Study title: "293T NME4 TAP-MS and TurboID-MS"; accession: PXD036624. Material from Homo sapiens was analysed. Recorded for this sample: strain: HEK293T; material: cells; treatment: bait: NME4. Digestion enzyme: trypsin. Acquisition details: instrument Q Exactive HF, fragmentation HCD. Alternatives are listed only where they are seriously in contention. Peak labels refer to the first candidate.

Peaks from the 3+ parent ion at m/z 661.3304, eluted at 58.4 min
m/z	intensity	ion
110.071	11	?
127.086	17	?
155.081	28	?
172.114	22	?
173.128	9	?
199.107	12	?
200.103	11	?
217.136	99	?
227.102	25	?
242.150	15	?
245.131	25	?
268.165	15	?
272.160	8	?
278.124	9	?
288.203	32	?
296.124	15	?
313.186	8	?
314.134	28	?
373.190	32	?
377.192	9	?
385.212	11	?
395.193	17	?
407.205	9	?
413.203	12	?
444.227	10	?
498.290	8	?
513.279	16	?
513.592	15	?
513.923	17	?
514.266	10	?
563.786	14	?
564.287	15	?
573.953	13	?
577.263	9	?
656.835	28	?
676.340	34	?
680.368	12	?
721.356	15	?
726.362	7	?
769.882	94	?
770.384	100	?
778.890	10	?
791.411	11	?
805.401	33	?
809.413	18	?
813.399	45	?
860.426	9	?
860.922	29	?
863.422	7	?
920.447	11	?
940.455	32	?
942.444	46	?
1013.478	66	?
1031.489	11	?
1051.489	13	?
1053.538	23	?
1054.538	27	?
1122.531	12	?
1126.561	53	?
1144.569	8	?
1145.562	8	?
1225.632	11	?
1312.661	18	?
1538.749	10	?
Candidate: unknown